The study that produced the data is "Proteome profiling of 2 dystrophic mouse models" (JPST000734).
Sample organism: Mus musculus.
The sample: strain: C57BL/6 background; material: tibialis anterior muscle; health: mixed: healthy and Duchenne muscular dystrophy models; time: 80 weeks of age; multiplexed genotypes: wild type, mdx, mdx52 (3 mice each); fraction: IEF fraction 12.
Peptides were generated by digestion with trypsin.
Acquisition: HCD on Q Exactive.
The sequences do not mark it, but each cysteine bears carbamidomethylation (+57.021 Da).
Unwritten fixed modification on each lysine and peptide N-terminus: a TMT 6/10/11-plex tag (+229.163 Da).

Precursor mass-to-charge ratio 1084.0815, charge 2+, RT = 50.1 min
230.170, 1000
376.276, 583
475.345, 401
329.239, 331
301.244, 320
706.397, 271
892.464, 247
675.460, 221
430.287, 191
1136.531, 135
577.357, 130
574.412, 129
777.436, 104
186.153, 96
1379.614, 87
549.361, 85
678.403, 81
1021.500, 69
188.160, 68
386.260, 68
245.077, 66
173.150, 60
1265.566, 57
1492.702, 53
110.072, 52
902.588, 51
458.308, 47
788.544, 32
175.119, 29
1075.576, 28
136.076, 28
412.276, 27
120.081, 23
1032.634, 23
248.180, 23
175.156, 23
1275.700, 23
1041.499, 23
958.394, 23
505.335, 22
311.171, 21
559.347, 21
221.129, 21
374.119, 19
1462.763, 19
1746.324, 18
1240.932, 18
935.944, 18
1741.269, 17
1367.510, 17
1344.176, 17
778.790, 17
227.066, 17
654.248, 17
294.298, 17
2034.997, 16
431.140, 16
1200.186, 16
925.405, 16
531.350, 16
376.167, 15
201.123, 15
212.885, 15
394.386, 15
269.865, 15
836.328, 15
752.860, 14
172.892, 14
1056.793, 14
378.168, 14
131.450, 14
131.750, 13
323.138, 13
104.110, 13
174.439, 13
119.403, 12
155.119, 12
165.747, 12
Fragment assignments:
immonium F	120.08
internal TV	201.12
internal DE-H2O	227.07
intact tag	230.17
internal DE	245.08
a1	301.24
b1	329.24
internal EN(deam)E	374.12
y1	376.28
internal TFE	378.17
b2-H2O	412.28
b2	430.29
internal ADEN(deam)	431.14
y2	475.35
a3	549.36
b3-H2O	559.35
y3	574.41
b3	577.36
y4	675.46
a4	678.40
b4	706.40
b5	777.44
y5	788.54
b6	892.46
y6	902.59
b7	1021.50
parent-NH3^2	1075.58
b8	1136.53
b9	1265.57
y9	1275.70
b10	1379.61
b11	1492.70
Assignment: VTFEADEN(deam)ENITVVK, probability 99%
PTMs: deamidation on N8
Chemical formula: C90[13C]8H157N19[15N]2O33
Intensity explained: 82%
Backbone bonds with an ion: 14 of 14
Protein match: MICOS complex subunit Mic19 (Chchd3, Q9CRB9)
Position in protein: 10-24
Neutral mass: 2166.148 Da